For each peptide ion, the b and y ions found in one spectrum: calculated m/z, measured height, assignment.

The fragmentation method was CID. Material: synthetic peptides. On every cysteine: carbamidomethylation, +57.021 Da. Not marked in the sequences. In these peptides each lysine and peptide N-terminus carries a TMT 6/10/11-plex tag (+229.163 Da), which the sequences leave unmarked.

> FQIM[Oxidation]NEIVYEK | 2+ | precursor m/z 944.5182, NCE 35
376.276(706) <y1+>, 377.239(348) <b1+>, 440.771(22) <y5++>
505.318(934) <y2+>, 618.381(445) <b3+>, 635.831(22) <y8++>
668.382(999) <y3+>, 756.402(65) <y10++>, 765.417(185) <b4+>
767.450(619) <y4+>, 879.460(130) <b5+>, 880.534(760) <y5+>
1008.502(282) <b6+>, 1009.577(250) <y6+>, 1121.586(326) <b7+>
1123.620(358) <y7+>, 1220.655(369) <b8+>, 1270.655(228) <y8+>
1383.739(250) <y9+>, 1511.798(152) <y10+>, 1512.761(304) <b10+>

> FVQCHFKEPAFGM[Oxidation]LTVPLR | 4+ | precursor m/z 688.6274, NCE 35
377.239(34) <b1+>, 385.256(241) <y3+>, 451.760(241) <y8++>
469.265(241) <b7+++>, 484.324(241) <y4+>, 512.280(999) <b8+++>
525.294(207) <y9++>, 544.630(138) <b9+++>, 568.310(620) <b10+++>
585.372(517) <y5+>, 604.366(138) <b3+>, 609.339(138) <y11++>
617.332(241) <b11+++>, 617.685(551) <y14+++>, 636.339(758) <b12+++>
663.371(69) <y15+++>, 698.456(207) <y6+>, 703.394(103) <b7++>
716.715(69) <y16+++>, 723.046(689) <b14+++>, 756.729(207) <b15+++>
764.396(103) <b4+>, 767.916(413) <b8++>, 789.751(138) <b16+++>
845.491(103) <y7+>, 852.489(344) <y13++>, 859.797(34) <b18+++>
901.455(34) <b5+>, 902.513(172) <y8+>, 926.024(310) <y14++>
954.006(138) <b12++>, 994.553(34) <y15++>, 1027.523(69) <b13++>
1049.581(103) <y9+>, 1217.671(103) <y11+>

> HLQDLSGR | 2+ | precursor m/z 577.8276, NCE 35
175.119(30) <y1+>, 232.140(10) <y2+>, 319.172(30) <y3+>
362.203(120) <b4++>, 367.229(170) <b1+>, 418.745(20) <b5++>
432.257(979) <y4+>, 462.261(20) <b6++>, 480.313(110) <b2+>
490.772(20) <b7++>, 547.283(90) <y5+>, 608.372(90) <b3+>
675.342(110) <y6+>, 723.399(999) <b4+>, 788.426(360) <y7+>
836.483(80) <b5+>, 923.515(30) <b6+>, 980.536(70) <b7+>

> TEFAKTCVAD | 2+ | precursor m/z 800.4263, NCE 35
331.218(50) <b1+>, 460.260(160) <b2+>, 461.747(20) <y6++>
518.316(110) <b5++>, 568.839(130) <b6++>, 607.329(90) <b3+>
635.321(190) <y9++>, 648.855(519) <b7++>, 678.366(80) <b4+>
698.389(539) <b8++>, 733.908(999) <b9++>, 922.487(90) <y6+>
993.524(110) <y7+>, 1035.624(40) <b5+>, 1136.672(30) <b6+>
1140.592(160) <y8+>, 1269.635(70) <y9+>

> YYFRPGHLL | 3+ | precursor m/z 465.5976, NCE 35
245.186(30) <y2+>, 430.237(50) <b4++>, 507.274(30) <b6++>
536.319(20) <y5+>, 575.803(999) <b7++>, 632.345(180) <b8++>

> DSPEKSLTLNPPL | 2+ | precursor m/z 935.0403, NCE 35
326.207(170) <y3+>, 345.197(40) <b1+>, 432.229(10) <b2+>
440.250(20) <y4+>, 551.811(10) <b6++>, 608.353(40) <b7++>
658.325(20) <b4+>, 658.877(120) <b8++>, 715.419(170) <b9++>
719.429(10) <y11++>, 762.945(40) <y12++>, 772.440(999) <b10++>
820.967(330) <b11++>, 869.493(40) <b12++>, 1015.582(20) <b5+>
1102.615(10) <b6+>, 1211.756(20) <y9+>, 1215.698(30) <b7+>
1316.746(30) <b8+>, 1429.830(70) <b9+>, 1524.883(30) <y12+>
1543.873(430) <b10+>

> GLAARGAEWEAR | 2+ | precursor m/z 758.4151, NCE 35
246.156(391) <y2+>, 287.192(31) <b1+>, 375.199(10) <y3+>
400.276(72) <b2+>, 471.313(72) <b3+>, 478.280(72) <b8++>
542.350(51) <b4+>, 558.781(10) <y10++>, 561.278(525) <y4+>
571.319(41) <b9++>, 615.323(10) <y11++>, 635.841(237) <b10++>
671.359(268) <b11++>, 690.321(31) <y5+>, 698.451(155) <b5+>
818.379(278) <y7+>, 826.510(51) <b7+>, 955.552(608) <b8+>
1045.517(10) <y9+>, 1116.554(21) <y10+>, 1141.632(51) <b9+>
1270.674(999) <b10+>, 1341.711(237) <b11+>

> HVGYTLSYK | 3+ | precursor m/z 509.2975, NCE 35
270.173(20) <y2++>, 313.689(40) <y3++>, 343.695(50) <b4++>
367.229(30) <b1+>, 370.231(30) <y4++>, 376.276(749) <y1+>
394.219(509) <b5++>, 420.755(40) <y5++>, 450.761(689) <b6++>
466.298(100) <b2+>, 494.277(849) <b7++>, 502.287(30) <y6++>
523.319(40) <b3+>, 539.339(749) <y2+>, 575.808(140) <b8++>
580.332(30) <y8++>, 626.371(999) <y3+>, 686.382(300) <b4+>
739.455(120) <y4+>, 787.430(100) <b5+>, 840.503(20) <y5+>
900.514(40) <b6+>

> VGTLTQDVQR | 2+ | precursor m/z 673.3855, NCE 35
303.178(20) <y2+>, 329.239(170) <b1+>, 386.260(70) <b2+>
402.246(749) <y3+>, 487.308(90) <b3+>, 517.273(80) <y4+>
600.392(150) <b4+>, 645.331(60) <y5+>, 701.440(130) <b5+>
746.379(130) <y6+>, 829.498(110) <b6+>, 859.463(50) <y7+>
944.525(999) <b7+>, 960.511(100) <y8+>, 1017.532(350) <y9+>
1043.593(170) <b8+>, 1171.652(140) <b9+>

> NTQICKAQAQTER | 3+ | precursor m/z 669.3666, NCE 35
304.162(40) <y2+>, 344.213(120) <b1+>, 402.204(20) <y7++>
405.209(40) <y3+>, 445.261(80) <b2+>, 533.268(50) <y4+>
573.319(220) <b3+>, 580.833(150) <y8++>, 602.350(410) <b6++>
604.305(160) <y5+>, 637.868(999) <b7++>, 660.848(410) <y9++>
686.403(130) <b4+>, 701.897(739) <b8++>, 717.390(160) <y10++>
732.363(110) <y6+>, 737.416(370) <b9++>, 781.420(140) <y11++>
801.445(519) <b10++>, 803.401(180) <y7+>, 831.943(420) <y12++>
846.434(60) <b5+>, 851.969(190) <b11++>, 916.490(829) <b12++>
1160.658(20) <y8+>, 1320.689(30) <y9+>, 1433.773(10) <y10+>

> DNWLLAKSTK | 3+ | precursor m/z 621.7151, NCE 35
345.197(411) <b1+>, 376.276(470) <y1+>, 459.240(294) <b2+>
461.310(470) <y4++>, 477.323(235) <y2+>, 496.829(881) <y5++>
553.371(999) <y6++>, 564.355(881) <y3+>, 609.913(881) <y7++>
645.319(588) <b3+>, 650.395(940) <b7++>, 693.911(411) <b8++>
702.953(588) <y8++>, 744.435(176) <b9++>, 758.403(470) <b4+>
759.974(999) <y9++>, 871.488(411) <b5+>, 921.613(176) <y4+>
942.525(235) <b6+>, 992.650(176) <y5+>, 1105.734(118) <y6+>

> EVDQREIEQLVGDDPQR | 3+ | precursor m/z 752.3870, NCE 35
359.213(20) <b1+>, 400.230(400) <y3+>, 458.281(10) <b2+>
515.257(80) <y4+>, 573.308(370) <b3+>, 614.822(50) <b8++>
678.852(30) <b9++>, 687.306(20) <y6+>, 735.393(70) <b10++>
784.928(80) <b11++>, 786.374(40) <y7+>, 813.438(20) <b12++>
841.926(280) <y14++>, 870.952(300) <b13++>, 899.458(10) <y8+>
928.465(999) <b14++>, 1027.517(10) <y9+>, 1041.021(10) <b16++>